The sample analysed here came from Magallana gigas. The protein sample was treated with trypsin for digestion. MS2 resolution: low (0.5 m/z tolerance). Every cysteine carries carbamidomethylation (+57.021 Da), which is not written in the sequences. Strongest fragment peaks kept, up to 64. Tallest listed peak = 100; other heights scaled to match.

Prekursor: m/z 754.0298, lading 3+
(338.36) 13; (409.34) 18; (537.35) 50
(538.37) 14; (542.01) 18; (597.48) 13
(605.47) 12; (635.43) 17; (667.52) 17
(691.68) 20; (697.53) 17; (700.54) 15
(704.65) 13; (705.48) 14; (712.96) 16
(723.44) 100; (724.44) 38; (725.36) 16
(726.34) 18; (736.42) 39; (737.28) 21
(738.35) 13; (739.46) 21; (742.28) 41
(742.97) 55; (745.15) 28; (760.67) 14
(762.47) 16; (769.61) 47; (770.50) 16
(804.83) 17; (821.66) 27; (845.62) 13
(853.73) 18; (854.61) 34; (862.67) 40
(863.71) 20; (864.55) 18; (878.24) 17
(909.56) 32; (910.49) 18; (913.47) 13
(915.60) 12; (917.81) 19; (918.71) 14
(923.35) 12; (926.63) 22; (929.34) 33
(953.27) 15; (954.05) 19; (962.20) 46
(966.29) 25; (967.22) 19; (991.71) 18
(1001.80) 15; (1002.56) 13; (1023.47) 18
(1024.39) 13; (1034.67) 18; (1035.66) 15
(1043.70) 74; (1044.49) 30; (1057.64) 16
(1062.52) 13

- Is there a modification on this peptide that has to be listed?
  The answer is no.

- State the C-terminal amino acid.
  The residue is arginine (R).

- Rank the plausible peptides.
  GDILHVISTDDANWWQAYR - firm

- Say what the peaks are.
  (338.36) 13 y2; (409.34) 18 y3; (537.35) 50 y4
(538.37) 14 y4 isotope; (542.01) 18 unknown; (597.48) 13 unknown
(605.47) 12 y9++; (635.43) 17 b6; (667.52) 17 unknown
(691.68) 20 unknown; (697.53) 17 unknown; (700.54) 15 unknown
(704.65) 13 unknown; (705.48) 14 unknown; (712.96) 16 unknown
(723.44) 100 y5; (724.44) 38 y5 isotope; (725.36) 16 unknown
(726.34) 18 unknown; (736.42) 39 unknown; (737.28) 21 unknown
(738.35) 13 unknown; (739.46) 21 unknown; (742.28) 41 unknown
(742.97) 55 unknown; (745.15) 28 unknown; (760.67) 14 unknown
(762.47) 16 unknown; (769.61) 47 b14++; (770.50) 16 unknown
(804.83) 17 unknown; (821.66) 27 unknown; (845.62) 13 unknown
(853.73) 18 unknown; (854.61) 34 unknown; (862.67) 40 b15++
(863.71) 20 unknown; (864.55) 18 unknown; (878.24) 17 unknown
(909.56) 32 y6; (910.49) 18 y6 isotope; (913.47) 13 unknown
(915.60) 12 unknown; (917.81) 19 unknown; (918.71) 14 unknown
(923.35) 12 unknown; (926.63) 22 b16++; (929.34) 33 unknown
(953.27) 15 unknown; (954.05) 19 unknown; (962.20) 46 b17++
(966.29) 25 unknown; (967.22) 19 unknown; (991.71) 18 unknown
(1001.80) 15 unknown; (1002.56) 13 unknown; (1023.47) 18 y7
(1024.39) 13 y7 isotope; (1034.67) 18 unknown; (1035.66) 15 unknown
(1043.70) 74 b18++; (1044.49) 30 unknown; (1057.64) 16 unknown
(1062.52) 13 unknown